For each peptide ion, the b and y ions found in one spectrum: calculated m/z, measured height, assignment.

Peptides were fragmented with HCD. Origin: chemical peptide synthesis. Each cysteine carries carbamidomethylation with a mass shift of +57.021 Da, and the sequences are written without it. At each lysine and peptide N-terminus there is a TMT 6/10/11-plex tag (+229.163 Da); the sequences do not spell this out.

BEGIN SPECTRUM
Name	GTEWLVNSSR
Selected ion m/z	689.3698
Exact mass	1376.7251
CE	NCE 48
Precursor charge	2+
175.119;46 [y1]
262.151;13 [y2]
287.192;16 [b1]
338.193;1 [y6^2+]
349.183;11 [y3]
388.239;20 [b2]
431.233;2 [y7^2+]
463.226;8 [y4]
517.282;100 [b3]
562.294;8 [y5]
703.361;68 [b4]
816.445;24 [b5]
861.458;10 [y7]
915.514;3 [b6]
990.500;1 [y8]
END SPECTRUM

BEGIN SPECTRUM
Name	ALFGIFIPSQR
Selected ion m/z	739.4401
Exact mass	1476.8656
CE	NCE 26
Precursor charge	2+
175.119;35 [y1]
301.207;58 [b1]
303.178;4 [y2]
390.210;3 [y3]
414.291;70 [b2]
487.262;69 [y4]
561.360;52 [b3]
600.346;17 [y5]
618.381;16 [b4]
731.465;45 [b5]
747.415;41 [y6]
860.499;11 [y7]
878.534;41 [b6]
917.520;54 [y8]
991.618;100 [b7]
1064.589;59 [y9]
1177.673;42 [y10]
1303.761;11 [b10]
END SPECTRUM

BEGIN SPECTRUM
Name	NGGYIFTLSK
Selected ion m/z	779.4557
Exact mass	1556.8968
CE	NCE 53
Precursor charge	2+
344.213;56 [b1]
376.276;19 [y1]
401.235;41 [b2]
458.256;100 [b3]
463.308;19 [y2]
576.392;4 [y3]
621.319;59 [b4]
677.440;3 [y4]
734.403;14 [b5]
824.508;2 [y5]
881.472;4 [b6]
END SPECTRUM

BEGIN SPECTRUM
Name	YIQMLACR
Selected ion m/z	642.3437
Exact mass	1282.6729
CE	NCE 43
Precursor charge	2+
175.119;71 [y1]
335.150;12 [y2]
393.234;78 [b1]
406.187;13 [y3]
506.318;52 [b2]
519.271;10 [y4]
634.376;100 [b3]
650.311;13 [y5]
765.417;52 [b4]
778.370;14 [y6]
878.501;11 [b5]
891.454;13 [y7]
949.538;4 [b6]
END SPECTRUM